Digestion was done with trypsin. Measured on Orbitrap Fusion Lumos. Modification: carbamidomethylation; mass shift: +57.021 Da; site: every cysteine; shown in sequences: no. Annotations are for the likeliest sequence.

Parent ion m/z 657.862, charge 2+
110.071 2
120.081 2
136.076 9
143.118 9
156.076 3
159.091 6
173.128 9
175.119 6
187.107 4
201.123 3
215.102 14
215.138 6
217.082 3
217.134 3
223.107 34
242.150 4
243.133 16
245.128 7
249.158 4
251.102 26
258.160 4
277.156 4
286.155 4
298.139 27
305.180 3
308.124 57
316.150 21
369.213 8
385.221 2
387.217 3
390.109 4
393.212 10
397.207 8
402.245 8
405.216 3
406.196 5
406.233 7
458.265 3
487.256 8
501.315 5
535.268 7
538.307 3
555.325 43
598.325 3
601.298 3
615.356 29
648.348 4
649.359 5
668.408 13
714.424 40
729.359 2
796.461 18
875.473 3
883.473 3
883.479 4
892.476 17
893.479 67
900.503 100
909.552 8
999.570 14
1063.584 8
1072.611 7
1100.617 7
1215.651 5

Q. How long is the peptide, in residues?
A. Its length is 12 residues.

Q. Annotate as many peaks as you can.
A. 159.091: imm. W, 173.128: internal TV-CO, 175.119: y1+, 187.107: a2+, 201.123: internal TV, 215.102: b2+, 217.082: internal DT, 258.160: internal VW-CO, 286.155: internal VW, 298.139: b3-H2O+, 316.150: b3+, 385.221: y4-NH3+, 397.207: b4-H2O+, 402.245: y4+, 501.315: y5+, 598.325: y6-NH3+, 601.298: b5+, 615.356: y6+, 714.424: y7+, 883.479: y8-NH3+, 900.503: y8+, 999.570: y9+, 1100.617: y10+, 1215.651: y11+

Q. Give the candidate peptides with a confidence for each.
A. {"VDTVWVNVGGLR": "99%"}
Probably mixed in: LEYLQIPPVSR [z=2] - 243.133: b2+, 406.196: b3+, 555.325: y5+, 668.408: y6+, 796.461: y7+, 909.552: y8+, 1072.611: y9+